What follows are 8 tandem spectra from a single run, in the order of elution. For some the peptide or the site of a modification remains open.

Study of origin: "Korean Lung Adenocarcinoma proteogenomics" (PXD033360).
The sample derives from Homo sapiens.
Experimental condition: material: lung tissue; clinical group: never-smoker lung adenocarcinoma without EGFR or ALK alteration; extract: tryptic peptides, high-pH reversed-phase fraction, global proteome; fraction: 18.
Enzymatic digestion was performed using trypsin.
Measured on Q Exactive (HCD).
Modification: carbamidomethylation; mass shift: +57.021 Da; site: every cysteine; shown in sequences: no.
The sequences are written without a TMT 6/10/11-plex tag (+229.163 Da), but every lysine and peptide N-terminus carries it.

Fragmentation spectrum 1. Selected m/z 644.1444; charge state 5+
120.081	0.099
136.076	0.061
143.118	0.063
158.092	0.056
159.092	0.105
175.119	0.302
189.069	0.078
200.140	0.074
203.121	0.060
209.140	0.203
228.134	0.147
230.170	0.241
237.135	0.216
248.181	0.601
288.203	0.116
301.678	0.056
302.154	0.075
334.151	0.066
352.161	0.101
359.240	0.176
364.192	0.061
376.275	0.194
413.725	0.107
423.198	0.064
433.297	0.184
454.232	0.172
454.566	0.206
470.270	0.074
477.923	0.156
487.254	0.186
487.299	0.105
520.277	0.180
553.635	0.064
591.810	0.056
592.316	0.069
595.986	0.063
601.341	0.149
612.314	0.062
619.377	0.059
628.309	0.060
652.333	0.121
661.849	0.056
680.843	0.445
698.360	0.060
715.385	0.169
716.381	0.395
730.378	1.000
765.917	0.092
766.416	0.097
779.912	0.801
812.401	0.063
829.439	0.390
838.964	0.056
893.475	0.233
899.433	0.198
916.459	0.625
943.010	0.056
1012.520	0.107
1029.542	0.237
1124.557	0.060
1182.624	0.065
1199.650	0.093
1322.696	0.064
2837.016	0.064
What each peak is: b12(2+) at 730.38, b13(2+) at 779.91, y8 at 916.46, b11(2+) at 680.84, y1 at 175.12, intact tag at 230.17, y9 at 1029.54, b15(2+) at 893.48, b11(3+) isotope at 454.57, y8-17 at 899.43, b12(3+) at 487.25, b13(3+) at 520.28, y3 at 359.24, b11(3+) at 454.23, y6 at 715.39, y5 at 601.34, internal LN at 228.13, b10(2+) at 652.33, y2 at 288.20, y9-17 at 1012.52, y4 at 487.30, y11 at 1199.65, internal MG at 189.07, internal MGL at 302.15, internal LN-28 at 200.14, y4-17 at 470.27, y11-17(2+) isotope at 592.32, y11-17 at 1182.62, internal VDAH at 423.20, b15(3+) at 595.99, y7-17 at 812.40, y6-17 at 698.36, y1-17 at 158.09, y11-17(2+) at 591.81, b16(2+) at 943.01
Best candidate: HVDAHATLNDGVVVQVMGLLSNNNQALR with an M+2 precursor (confident, 99%)
Calculated monoisotopic mass: 3213.6880 Da | Intensity explained: 64% | Measured neutral mass: 3215.686 Da (M+2 peak) | Stretches of unproven order: H1-D10, V14-Q15, G18-L19, S21-N22

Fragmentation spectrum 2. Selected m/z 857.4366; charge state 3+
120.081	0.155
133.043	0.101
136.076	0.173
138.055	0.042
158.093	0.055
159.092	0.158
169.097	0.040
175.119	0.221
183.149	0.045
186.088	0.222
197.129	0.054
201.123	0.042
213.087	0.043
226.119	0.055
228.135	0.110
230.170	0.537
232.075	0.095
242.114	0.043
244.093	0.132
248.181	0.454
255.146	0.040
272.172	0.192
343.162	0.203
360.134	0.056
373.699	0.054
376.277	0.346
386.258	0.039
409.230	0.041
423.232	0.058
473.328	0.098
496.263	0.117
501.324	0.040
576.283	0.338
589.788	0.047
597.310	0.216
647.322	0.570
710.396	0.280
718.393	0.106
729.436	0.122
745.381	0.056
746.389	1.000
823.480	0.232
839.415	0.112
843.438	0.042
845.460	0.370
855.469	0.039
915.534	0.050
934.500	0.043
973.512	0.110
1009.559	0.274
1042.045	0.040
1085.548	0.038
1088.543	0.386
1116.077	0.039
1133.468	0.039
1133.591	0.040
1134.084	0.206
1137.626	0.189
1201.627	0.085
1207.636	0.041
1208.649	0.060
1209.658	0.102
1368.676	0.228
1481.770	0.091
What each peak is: b6 at 746.39, b5 at 647.32, intact tag at 230.17, b9 at 1088.54, b7 at 845.46, b4 at 576.28, y6 at 710.40, y8 at 1009.56, y7 at 823.48, y11 at 1368.68, y1 at 175.12, y5 at 597.31, internal VQD at 343.16, y2 at 272.17, y9 at 1137.63, immonium W at 159.09, internal QD at 244.09, y4 at 496.26, internal VQ at 228.14, b8 at 973.51, a6 at 718.39, y10 isotope at 1209.66, immonium C(cam) at 133.04, internal CA at 232.08, y12 at 1481.77, b10 at 1201.63, y10 at 1208.65, internal CAQ at 360.13, y1-17 at 158.09, y3 at 409.23, y2-17 at 255.15
Best candidate: SSGDAVVQDICAQWLLTSHPR with an M+1 precursor (confident, 99%)
Calculated monoisotopic mass: 2568.2958 Da | Intensity explained: 69% | Measured neutral mass: 2569.288 Da (M+1 peak) | Stretches of unproven order: S1-D4

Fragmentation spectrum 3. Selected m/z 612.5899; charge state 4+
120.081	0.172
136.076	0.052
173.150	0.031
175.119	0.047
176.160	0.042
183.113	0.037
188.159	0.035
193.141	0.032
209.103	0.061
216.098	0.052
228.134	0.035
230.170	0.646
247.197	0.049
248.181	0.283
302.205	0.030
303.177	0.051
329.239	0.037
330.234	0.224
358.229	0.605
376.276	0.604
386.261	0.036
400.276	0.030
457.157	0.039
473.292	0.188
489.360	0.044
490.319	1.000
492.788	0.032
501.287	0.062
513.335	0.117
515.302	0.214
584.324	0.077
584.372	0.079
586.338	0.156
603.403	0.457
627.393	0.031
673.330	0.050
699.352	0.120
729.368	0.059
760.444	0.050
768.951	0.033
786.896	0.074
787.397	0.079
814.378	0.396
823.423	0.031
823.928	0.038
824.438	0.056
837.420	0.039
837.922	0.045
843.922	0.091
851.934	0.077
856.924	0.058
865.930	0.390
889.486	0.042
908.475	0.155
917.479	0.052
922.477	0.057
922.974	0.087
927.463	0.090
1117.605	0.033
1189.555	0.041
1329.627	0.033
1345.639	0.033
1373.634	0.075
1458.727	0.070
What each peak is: y2 at 490.32, intact tag at 230.17, b1 at 358.23, y1 at 376.28, y3 at 603.40, b5 at 814.38, b13(2+) at 865.93, a1 at 330.23, y2-17 at 473.29, immonium F at 120.08, b4 at 699.35, b6 at 927.46, b14(2+) isotope at 922.97, b11(2+) isotope at 787.40, b3 at 584.32, b11(2+) at 786.90, b13-18(2+) at 856.92, b14(2+) at 922.48, internal NT at 216.10, b9(2+) at 673.33, y11(2+) at 760.44, b12(2+) isotope at 837.92, b8 at 1189.56, b12(2+) at 837.42, internal PEDD at 457.16, internal LN at 228.13, y3(2+) at 302.21
Best candidate: QPEDDLFDRLNTGILNK with an M+1 precursor (confident, 99%)
Calculated monoisotopic mass: 2445.3269 Da | Intensity explained: 70% | Measured neutral mass: 2446.330 Da (M+1 peak) | Stretches of unproven order: P2-E3, F7-D8, L10-N11

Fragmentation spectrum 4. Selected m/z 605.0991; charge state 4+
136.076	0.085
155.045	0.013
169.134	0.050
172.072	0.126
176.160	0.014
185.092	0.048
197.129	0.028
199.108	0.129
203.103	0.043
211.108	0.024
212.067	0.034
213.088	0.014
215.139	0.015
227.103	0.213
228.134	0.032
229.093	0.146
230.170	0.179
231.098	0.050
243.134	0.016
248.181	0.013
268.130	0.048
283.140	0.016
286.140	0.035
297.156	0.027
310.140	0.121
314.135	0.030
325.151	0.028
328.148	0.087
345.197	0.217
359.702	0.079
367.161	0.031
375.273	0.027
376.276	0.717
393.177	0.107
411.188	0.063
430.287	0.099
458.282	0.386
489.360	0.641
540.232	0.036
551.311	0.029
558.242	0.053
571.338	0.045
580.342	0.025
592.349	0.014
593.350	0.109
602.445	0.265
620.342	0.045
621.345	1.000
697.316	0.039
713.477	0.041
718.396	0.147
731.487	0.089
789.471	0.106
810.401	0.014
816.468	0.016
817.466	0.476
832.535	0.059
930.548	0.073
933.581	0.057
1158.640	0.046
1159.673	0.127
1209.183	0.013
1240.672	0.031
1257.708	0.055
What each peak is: b3 at 621.35, y1 at 376.28, y2 at 489.36, b5 at 817.47, b2 at 458.28, y3 at 602.45, b1 at 345.20, internal PE at 227.10, intact tag at 230.17, b4 at 718.40, internal NGG at 229.09, internal PE-28 at 199.11, y8 at 1159.67, internal NG at 172.07, internal PET-18 at 310.14, a3 at 593.35, a5 at 789.47, a2 at 430.29, y4 at 731.49, internal PET at 328.15, immonium Y at 136.08, b6 at 930.55, y5 at 832.54, y6 at 933.58, b10 at 1257.71, internal PETTE at 558.24, internal PV-28 at 169.13, internal ET at 231.10, internal TT-18 at 185.09, b9 at 1158.64, y8-18(2+) at 571.34, internal TT at 203.10, y4-18 at 713.48, internal IN at 228.13, b10-17 at 1240.67, internal PV at 197.13, y8(2+) at 580.34, internal EL at 243.13, internal EL-28 at 215.14, internal ET-18 at 213.09
Best candidate: DLYPVINGGVPETTELLK with an M+1 precursor (confident, 99%)
Calculated monoisotopic mass: 2415.3667 Da | Intensity explained: 89% | Measured neutral mass: 2416.367 Da (M+1 peak) | Stretches of unproven order: N7-G9, P11-E12

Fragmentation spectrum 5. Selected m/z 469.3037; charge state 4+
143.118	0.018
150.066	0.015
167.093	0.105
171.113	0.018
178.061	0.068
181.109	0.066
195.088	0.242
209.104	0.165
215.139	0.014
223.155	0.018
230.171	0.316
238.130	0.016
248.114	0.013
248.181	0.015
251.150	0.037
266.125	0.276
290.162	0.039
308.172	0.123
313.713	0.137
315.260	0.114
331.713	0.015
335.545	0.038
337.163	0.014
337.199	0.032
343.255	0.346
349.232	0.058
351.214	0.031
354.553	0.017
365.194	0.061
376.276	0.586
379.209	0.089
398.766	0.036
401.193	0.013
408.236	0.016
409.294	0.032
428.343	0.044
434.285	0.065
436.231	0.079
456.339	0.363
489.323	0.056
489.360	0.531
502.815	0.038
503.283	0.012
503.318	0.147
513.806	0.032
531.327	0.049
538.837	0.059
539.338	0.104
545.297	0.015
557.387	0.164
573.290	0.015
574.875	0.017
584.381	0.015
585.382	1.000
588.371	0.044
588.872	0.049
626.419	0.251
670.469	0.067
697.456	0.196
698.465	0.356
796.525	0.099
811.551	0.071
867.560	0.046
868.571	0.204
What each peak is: b3 at 585.38, y1 at 376.28, y2 at 489.36, b2 at 456.34, b4 at 698.47, b1 at 343.26, intact tag at 230.17, internal GHA at 266.13, y3 at 626.42, internal GH at 195.09, b6 at 868.57, y4 at 697.46, internal HA at 209.10, a3 at 557.39, b7(2+) at 503.32, y3(2+) at 313.71, internal IGH at 308.17, a1 at 315.26, internal GH-28 at 167.09, b8(2+) isotope at 539.34, y5 at 796.53, internal IGHA at 379.21, b5 at 811.55, a4 at 670.47, internal HA-28 at 181.11, y6(2+) at 434.29, internal GHAV at 365.19, b8(2+) at 538.84, y4(2+) at 349.23, y8(2+) at 531.33, b9(2+) isotope at 588.87, y6 at 867.56, b9(2+) at 588.37, a2 at 428.34, y7(2+) at 502.82, y7(3+) at 335.55, internal HL at 251.15, y5(2+) at 398.77, internal IG-28 at 143.12, internal IG at 171.11, internal HL-28 at 223.16, y8(3+) at 354.55
Best candidate: LLELIGHAVAHLK with an M+2 precursor (confident, 99%)
Calculated monoisotopic mass: 1871.1762 Da | Intensity explained: 92% | Measured neutral mass: 1873.186 Da (M+2 peak) | Stretches of unproven order: none

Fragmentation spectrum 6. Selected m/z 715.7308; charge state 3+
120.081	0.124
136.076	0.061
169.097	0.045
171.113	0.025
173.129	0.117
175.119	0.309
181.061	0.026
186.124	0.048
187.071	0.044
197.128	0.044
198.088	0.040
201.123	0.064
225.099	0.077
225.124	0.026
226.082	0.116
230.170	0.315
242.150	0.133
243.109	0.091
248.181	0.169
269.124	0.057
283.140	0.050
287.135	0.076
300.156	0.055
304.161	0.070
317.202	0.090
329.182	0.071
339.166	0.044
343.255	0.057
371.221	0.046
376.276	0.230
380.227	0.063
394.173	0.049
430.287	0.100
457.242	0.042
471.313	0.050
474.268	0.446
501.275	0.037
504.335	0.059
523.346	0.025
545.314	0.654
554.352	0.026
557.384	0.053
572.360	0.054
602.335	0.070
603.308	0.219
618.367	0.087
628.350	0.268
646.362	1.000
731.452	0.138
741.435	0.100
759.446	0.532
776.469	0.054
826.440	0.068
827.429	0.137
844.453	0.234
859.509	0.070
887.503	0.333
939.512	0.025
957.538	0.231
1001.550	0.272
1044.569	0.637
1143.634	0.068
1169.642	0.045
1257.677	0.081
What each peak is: b4 at 646.36, b3 at 545.31, y9 at 1044.57, b5 at 759.45, y4 at 474.27, b6 at 887.50, intact tag at 230.17, y1 at 175.12, b7 at 1001.55, b4-18 at 628.35, y7 at 844.45, y8 at 957.54, y5 at 603.31, a5 at 731.45, y7-17 at 827.43, internal LQ at 242.15, internal SL-28 at 173.13, b2 at 430.29, b5-18 at 741.44, internal QN at 243.11, b1 at 317.20, a4 at 618.37, y11 at 1257.68, y2-17 at 287.14, internal SLQ at 329.18, y2 at 304.16, a6 at 859.51, y7-18 at 826.44, y10 at 1143.63, internal SL at 201.12, internal LEG at 300.16, b9-18 at 1169.64, internal EG at 187.07, y4-17 at 457.24, internal GL at 171.11
Best candidate: SLDTLQNVSLQLEGLER with an M+1 precursor (confident, 99%)
Calculated monoisotopic mass: 2143.1688 Da | Intensity explained: 80% | Measured neutral mass: 2144.171 Da (M+1 peak) | Stretches of unproven order: Q11-L12, G14-L15

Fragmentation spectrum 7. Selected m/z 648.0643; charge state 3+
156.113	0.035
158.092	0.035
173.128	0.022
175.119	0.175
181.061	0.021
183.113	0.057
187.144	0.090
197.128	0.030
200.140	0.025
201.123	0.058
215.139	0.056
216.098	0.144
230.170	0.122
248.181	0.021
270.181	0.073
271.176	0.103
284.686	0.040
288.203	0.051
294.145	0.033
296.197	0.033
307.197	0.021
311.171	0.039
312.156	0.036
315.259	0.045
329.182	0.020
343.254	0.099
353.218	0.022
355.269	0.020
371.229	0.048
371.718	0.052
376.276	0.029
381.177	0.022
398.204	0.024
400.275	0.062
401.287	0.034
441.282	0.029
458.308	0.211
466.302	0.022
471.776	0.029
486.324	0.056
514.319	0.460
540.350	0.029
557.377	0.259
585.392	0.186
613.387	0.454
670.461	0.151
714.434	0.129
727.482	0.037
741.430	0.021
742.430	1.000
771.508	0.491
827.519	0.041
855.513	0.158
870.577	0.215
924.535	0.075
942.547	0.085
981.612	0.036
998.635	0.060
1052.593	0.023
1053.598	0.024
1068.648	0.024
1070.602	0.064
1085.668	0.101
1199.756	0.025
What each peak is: b5 at 742.43, y7 at 771.51, b3 at 514.32, b4 at 613.39, y5 at 557.38, y8 at 870.58, y4 at 458.31, a4 at 585.39, y1 at 175.12, b6 at 855.51, y6 at 670.46, internal SQ at 216.10, a5 at 714.43, intact tag at 230.17, y2-17 at 271.18, y10 at 1085.67, b1 at 343.25, internal TI-28 at 187.14, b7 at 942.55, b7-18 at 924.54, internal IVG at 270.18, b8 at 1070.60, b2 at 400.28, y9 at 998.64, internal IS at 201.12, internal IS-18 at 183.11, a3 at 486.32, internal TI at 215.14, y2 at 288.20, internal TIVG at 371.23, a1 at 315.26, a6 at 827.52, internal ISQ-18 at 311.17, y9-17 at 981.61, y1-17 at 158.09, y3 at 401.29, internal TI-18 at 197.13, y4-17 at 441.28, y5-17 at 540.35, y10-17 at 1068.65, b8-18 isotope at 1053.60, b8-18 at 1052.59, internal IS-28 at 173.13, internal ISQ at 329.18
Best candidate: IGNVEISQVTIVGIIR with an M+2 precursor (confident, 99%)
Calculated monoisotopic mass: 1939.1669 Da | Intensity explained: 91% | Measured neutral mass: 1941.171 Da (M+2 peak) | Stretches of unproven order: none

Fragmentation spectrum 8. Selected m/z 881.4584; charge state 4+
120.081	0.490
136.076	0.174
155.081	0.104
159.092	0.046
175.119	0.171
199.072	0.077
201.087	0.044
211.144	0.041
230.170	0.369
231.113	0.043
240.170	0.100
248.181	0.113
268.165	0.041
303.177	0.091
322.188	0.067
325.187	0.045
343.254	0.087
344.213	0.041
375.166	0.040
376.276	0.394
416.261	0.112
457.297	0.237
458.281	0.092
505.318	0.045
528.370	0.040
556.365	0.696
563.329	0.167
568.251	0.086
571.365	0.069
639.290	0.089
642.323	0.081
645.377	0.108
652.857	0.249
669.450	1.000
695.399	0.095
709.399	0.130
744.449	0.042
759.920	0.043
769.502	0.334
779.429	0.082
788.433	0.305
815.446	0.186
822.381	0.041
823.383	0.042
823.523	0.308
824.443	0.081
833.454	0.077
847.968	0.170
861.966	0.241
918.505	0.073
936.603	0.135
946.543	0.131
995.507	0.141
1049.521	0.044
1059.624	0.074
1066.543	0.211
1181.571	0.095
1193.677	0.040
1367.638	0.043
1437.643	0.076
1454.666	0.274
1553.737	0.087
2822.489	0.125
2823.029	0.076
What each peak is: b4 at 669.45, b3 at 556.37, immonium F at 120.08, intact tag at 230.17, b6 at 823.52, y13 at 1454.67, b2 at 457.30, y9 at 1066.54, y1 at 175.12, y4 at 563.33, y8 at 995.51, b7 at 936.60, y3 at 416.26, internal PG at 155.08, y10 at 1181.57, y2 at 303.18, y14 at 1553.74, y6 at 824.44, y13-17 at 1437.64, internal PGIG at 325.19, y9-17 at 1049.52, y12 at 1367.64, b1 at 344.21, internal LP at 211.14, internal LPG at 268.17, a3 at 528.37
Best candidate: NLVLPGIGSFTIIDGNQVSGEDAGNNFFLQR with an M+1 precursor (tentative, 45%); else NLVLPGIGSFTIIDGN[Deamidated]QVSGEDAGNNFFLQR (tentative, 40%); else NLVLPGIGSFTIIDGNQ[Deamidated]VSGEDAGNNFFLQR (doubtful, 10%)
Either deamidation, or the instrument picked a heavier isotope.
Measured neutral mass: 3521.804 Da (M+1 peak)